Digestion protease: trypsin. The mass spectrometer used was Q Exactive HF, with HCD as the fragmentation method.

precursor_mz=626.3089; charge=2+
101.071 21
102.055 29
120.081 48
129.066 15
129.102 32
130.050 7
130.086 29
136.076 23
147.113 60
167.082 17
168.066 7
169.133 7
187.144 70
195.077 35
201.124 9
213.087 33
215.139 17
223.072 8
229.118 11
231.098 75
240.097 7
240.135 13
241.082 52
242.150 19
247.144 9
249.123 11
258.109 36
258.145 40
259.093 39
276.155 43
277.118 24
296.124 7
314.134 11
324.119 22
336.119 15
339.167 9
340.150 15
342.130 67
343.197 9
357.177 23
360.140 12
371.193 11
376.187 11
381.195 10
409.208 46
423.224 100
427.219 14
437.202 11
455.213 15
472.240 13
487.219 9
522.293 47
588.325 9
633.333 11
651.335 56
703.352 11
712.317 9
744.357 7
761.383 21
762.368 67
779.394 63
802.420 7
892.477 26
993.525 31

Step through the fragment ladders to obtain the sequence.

The neutral mass is 1250.603 Da for the 2+ precursor at m/z 626.3089.

Beginning at water plus a proton (19.018), read the y ions from the C-terminus:
y1 147.113: +128.095 = K
y2 276.155: +129.042 = E
y3 423.224: +147.069 = F
y4 522.293: +99.069 = V
y5 651.335: +129.042 = E
y6 779.394: +128.059 = Q
y7 892.477: +113.083 = L/I
y8 993.525: +101.048 = T
From the last y ion to the whole peptide (MH+): 258.09 = a gap consistent with E + E

b series, N-terminal residue first, counted from a proton (1.007):
b2 259.093: +258.086 = a gap consistent with E + E
b3 360.140: +101.047 = T

Result: [258.086]TLQEVFEK, incomplete where a mass is shown. Read L as L or I.

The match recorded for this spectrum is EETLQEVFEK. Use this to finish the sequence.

The gap of 258.086 is EE, calculated 258.085.
The whole peptide comes to 1250.603 Da, against 1250.603 measured.

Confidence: 99%
Fragment ions:
101.071,imm. Q
102.055,a1
120.081,imm. F
129.102,y1-H2O
130.086,y1-NH3
147.113,y1
187.144,internal TL-CO
201.124,internal EV-CO
215.139,internal TL
229.118,internal EV
231.098,a2
240.097,internal QE-H2O
241.082,b2-H2O
242.150,internal LQ
247.144,internal VF
249.123,internal FE-CO
258.109,internal QE
258.145,y2-H2O
259.093,b2
276.155,y2
277.118,internal FE
339.167,internal QEV-H2O
342.130,b3-H2O
343.197,internal TLQ
357.177,internal QEV
360.140,b3
371.193,internal LQE
376.187,internal EVF
381.195,y6-H2O 2+
423.224,y3
455.213,b4-H2O
472.240,internal ETLQ
522.293,y4
651.335,y5
712.317,b6-H2O
761.383,y6-H2O
762.368,y6-NH3
779.394,y6
892.477,y7
993.525,y8